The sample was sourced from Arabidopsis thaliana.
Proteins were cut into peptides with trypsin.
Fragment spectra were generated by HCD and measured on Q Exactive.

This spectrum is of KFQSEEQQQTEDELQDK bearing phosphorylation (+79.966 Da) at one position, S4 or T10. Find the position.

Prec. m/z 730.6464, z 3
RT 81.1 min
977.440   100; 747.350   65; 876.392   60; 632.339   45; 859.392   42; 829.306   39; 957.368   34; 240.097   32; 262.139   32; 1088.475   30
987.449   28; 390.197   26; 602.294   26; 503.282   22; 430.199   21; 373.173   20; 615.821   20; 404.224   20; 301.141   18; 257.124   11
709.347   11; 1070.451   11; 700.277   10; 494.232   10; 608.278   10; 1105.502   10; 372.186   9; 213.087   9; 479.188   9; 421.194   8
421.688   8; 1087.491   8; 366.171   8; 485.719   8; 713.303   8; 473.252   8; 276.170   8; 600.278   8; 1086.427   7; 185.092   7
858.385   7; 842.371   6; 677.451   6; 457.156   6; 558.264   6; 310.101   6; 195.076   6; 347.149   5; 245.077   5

The fragment evidence, b6 at 829.306, b7 at 957.368 and y8 at 977.440, agrees with S4 but not with T10. Answer: S4 (KFQS[+79.9663]EEQQQTEDELQDK).

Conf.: 0.99
Peak identities: 262.139 = y2 | 390.197 = y3 | 503.282 = y4 | 747.350 = y6 | 876.392 = y7 | 977.440 = y8 | 1105.502 = y9 | 276.170 = b2 | 404.224 = b3 | 829.306 = b6 | 957.368 = b7 | 479.188 = b7++ | 372.186 = y3-H2O | 373.173 = y3-NH3 | 858.385 = y7-H2O | 1087.491 = y9-H2O | 1088.475 = y9-NH3 | 608.278 = y10-H2O++ | 473.252 = b4-H3PO4 | 602.294 = b5-H3PO4 | 366.171 = b6-H3PO4++ | 859.392 = b7-H3PO4 | 430.199 = b7-H3PO4++ | 987.449 = b8-H3PO4 | 494.232 = b8-H3PO4++ | 245.077 = int ED | 257.124 = int QQ